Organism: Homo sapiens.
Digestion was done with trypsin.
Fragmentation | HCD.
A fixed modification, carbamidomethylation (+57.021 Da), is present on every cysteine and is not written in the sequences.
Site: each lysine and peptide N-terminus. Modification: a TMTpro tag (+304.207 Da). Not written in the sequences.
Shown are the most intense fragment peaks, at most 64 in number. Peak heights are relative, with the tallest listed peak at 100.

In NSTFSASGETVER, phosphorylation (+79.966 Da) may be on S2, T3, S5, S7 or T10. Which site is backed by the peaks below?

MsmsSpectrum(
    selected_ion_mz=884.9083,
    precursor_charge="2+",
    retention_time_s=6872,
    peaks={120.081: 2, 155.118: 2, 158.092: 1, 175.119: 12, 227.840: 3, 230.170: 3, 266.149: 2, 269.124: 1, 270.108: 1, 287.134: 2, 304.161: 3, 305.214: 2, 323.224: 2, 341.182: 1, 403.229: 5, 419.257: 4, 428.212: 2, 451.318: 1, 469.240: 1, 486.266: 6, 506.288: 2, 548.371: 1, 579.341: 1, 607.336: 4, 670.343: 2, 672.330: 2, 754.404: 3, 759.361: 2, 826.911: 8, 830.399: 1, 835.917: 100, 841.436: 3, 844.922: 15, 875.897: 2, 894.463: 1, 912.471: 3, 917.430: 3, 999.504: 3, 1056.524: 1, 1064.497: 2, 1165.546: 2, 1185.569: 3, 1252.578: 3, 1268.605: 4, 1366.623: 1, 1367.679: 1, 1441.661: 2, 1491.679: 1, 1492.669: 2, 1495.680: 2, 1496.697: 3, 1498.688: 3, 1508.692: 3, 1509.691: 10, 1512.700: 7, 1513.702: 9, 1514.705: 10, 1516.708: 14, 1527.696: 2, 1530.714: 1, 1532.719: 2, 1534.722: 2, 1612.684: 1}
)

The residue carrying it is T10: NSTFSASGET(ph)VER. On the basis of b7 at 999.504, b8 at 1056.524 and b9 at 1185.569, the site that fits is T10, not S7. b5 at 841.436, b7 at 999.504 and b9 at 1185.569 can be matched with the modification on T10, but not with it on S5. Looking at b3 at 607.336, b4 at 754.404 and b7 at 999.504, the match is with T10, not with T3.

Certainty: near certain
Annotation:
- 120.081: Imm-F
- 158.092: y1-NH3
- 175.119: y1
- 287.134: y2-NH3
- 304.161: y2
- 305.214: tag ion
- 403.229: y3
- 419.257: b1
- 486.266: y4-H3PO4
- 506.288: b2
- 579.341: a3
- 607.336: b3
- 672.330: y6-H3PO4
- 754.404: b4
- 759.361: y7-H3PO4
- 830.399: y8-H3PO4
- 835.917: prec-H3PO4++
- 841.436: b5
- 875.897: prec-H2O++
- 894.463: b6-H2O
- 912.471: b6
- 917.430: y9-H3PO4
- 999.504: b7
- 1056.524: b8
- 1064.497: y10-H3PO4
- 1165.546: y11-H3PO4
- 1185.569: b9
- 1252.578: y12-H3PO4
- 1268.605: b10-H3PO4
- 1367.679: b11-H3PO4